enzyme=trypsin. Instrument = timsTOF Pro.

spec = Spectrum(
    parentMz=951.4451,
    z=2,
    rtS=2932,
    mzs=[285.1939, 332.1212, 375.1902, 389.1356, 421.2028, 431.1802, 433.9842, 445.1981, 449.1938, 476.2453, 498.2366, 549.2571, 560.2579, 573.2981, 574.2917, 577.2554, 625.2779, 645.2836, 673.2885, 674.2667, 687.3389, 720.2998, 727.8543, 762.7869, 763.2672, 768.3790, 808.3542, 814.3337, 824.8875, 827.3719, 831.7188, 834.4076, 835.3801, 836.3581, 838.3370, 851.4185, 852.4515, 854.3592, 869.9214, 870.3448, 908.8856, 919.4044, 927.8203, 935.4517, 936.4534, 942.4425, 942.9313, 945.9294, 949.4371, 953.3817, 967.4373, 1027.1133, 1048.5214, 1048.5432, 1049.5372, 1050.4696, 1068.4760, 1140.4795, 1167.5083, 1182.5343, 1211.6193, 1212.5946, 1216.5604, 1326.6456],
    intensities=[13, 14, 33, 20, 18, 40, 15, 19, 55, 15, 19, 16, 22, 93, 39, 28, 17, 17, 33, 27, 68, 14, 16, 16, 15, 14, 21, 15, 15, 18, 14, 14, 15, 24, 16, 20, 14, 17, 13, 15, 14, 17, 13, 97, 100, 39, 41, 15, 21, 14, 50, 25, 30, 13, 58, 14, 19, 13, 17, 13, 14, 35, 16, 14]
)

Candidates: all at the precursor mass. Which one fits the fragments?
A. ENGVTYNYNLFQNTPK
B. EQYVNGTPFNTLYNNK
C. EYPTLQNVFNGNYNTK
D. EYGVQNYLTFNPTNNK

Best fit: D

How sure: 99%
Matched peaks: {"y8 iso1": 936.45, "y8": 935.45, "y5": 573.30, "y6": 687.34, "b8": 967.44, "parent-17^2": 942.93, "parent-18^2": 942.44, "b6-18": 673.29, "b5": 577.26, "b6-17": 674.27, "b7-18": 836.36, "b8-18": 949.44, "b7": 854.36, "y4": 476.25, "y7": 834.41, "b9-18": 1050.47, "y10": 1211.62, "b3-18": 332.12, "y13-17^2": 768.38, "y9": 1048.54}